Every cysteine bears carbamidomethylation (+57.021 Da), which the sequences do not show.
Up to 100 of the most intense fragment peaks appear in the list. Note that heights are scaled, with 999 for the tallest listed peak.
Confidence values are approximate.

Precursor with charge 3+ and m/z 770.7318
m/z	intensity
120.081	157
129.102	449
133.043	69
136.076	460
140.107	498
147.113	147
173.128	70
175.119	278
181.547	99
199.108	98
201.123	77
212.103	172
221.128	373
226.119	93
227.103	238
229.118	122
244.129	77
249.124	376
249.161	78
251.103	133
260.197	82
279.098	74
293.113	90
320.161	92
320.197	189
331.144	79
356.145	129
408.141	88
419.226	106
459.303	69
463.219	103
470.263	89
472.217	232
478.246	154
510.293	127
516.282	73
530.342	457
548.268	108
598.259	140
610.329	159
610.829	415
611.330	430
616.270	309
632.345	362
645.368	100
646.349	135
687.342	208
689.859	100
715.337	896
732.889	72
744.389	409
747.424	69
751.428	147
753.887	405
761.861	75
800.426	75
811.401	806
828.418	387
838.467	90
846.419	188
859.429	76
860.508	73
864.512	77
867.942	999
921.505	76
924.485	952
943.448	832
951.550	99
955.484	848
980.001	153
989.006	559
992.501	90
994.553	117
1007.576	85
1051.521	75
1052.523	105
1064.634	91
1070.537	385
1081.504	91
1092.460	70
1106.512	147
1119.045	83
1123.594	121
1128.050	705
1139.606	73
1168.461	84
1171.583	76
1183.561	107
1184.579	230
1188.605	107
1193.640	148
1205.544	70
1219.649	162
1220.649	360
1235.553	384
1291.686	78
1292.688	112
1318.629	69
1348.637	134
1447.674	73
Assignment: LGCPGFTLPEVK(+56.03)PNPVEGGASK, probability 40%
Ions assigned: 120.081 = immonium F; 129.102 = y1-H2O; 133.043 = immonium C(cam); 147.113 = y1; 331.144 = b3; 419.226 = y5; 478.246 = y10 2+; 510.293 = internal-PEVK(+56.03); 516.282 = internal-PGFTL; 548.268 = y6; 611.330 = y12-NH3 2+; 732.889 = y14 2+; 744.389 = y8; 846.419 = b8; 955.484 = y10; 1070.537 = y20 2+; 1139.606 = y11; 1171.583 = b11

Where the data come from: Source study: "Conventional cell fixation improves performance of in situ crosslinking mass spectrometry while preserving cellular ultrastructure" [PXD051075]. The study covers Escherichia coli and Homo sapiens. Experimental condition: strain: A549; material: cells; treatment: no fixation; dose: 1 mM labeling reagent; time: 30 min labeling; medium: Ham's F-12K with 10% FBS. The digesting enzyme was trypsin. Mass spectrometer Orbitrap Eclipse, fragmentation HCD.